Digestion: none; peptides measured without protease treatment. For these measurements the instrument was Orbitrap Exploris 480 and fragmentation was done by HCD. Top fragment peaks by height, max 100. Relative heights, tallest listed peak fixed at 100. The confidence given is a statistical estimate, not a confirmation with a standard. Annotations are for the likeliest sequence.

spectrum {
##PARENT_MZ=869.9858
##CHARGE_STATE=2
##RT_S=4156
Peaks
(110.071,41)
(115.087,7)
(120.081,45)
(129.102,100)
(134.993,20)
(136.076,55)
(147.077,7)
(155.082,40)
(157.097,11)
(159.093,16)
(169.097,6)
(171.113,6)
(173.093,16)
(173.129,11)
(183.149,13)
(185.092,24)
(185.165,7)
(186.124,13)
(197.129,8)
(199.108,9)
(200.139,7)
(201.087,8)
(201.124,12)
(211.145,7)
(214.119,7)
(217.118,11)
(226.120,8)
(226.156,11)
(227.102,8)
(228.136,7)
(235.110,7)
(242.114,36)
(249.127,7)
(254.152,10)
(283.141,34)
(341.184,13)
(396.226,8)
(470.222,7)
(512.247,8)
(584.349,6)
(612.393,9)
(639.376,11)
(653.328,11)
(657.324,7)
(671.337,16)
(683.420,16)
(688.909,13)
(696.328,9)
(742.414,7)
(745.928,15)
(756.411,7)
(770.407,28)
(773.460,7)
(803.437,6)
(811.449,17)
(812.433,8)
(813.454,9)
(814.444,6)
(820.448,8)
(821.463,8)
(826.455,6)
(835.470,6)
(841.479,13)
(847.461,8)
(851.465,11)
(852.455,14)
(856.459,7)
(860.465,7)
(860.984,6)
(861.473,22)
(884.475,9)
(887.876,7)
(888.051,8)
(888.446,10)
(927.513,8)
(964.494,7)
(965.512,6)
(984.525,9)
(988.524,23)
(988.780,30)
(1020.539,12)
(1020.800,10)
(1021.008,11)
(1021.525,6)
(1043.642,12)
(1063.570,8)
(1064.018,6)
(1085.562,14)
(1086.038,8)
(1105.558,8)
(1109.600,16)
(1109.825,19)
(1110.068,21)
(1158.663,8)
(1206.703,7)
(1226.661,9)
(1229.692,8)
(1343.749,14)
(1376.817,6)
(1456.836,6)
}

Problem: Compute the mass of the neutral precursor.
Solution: 1737.957 Da, from (m/z − 1.00728) × 2.

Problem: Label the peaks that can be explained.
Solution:
- y_2 +MV, 249.127
- y_9, 1043.642
- y_10 +D, 1158.663
- y_12 +NA, 1343.749
- y_13 +L, 1456.836
- y_15++ +GQ, 821.463
- b_2 +PG, 155.082
- b_3 +Q, 283.141
- b_4 +L, 396.226
- b_7 +NAD, 696.328
- b_9 +LR, 965.512
- b_11 +KL, 1206.703
- b_12++ +A, 639.376
- b_13 +V, 1376.817
- b_13++, 688.909
- b_14++ +N, 745.928
- b_15++ +M, 811.449
- precursor-H2O++, 860.984
- precursor-NH3++, 861.473

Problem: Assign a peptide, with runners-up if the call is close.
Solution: PGQLNADLRKLAVNMV
ID confidence: confident, 99%

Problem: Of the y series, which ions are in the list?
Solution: y2, y9, y10, y12, y13 and y15.

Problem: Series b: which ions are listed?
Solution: b2, b3, b4, b7, b9, b11, b12, b13, b14 and b15.

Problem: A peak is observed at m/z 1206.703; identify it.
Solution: Identity of m/z 1206.703: b_11 - the first 11 residues (PGQLNADLRKL), charge 1+.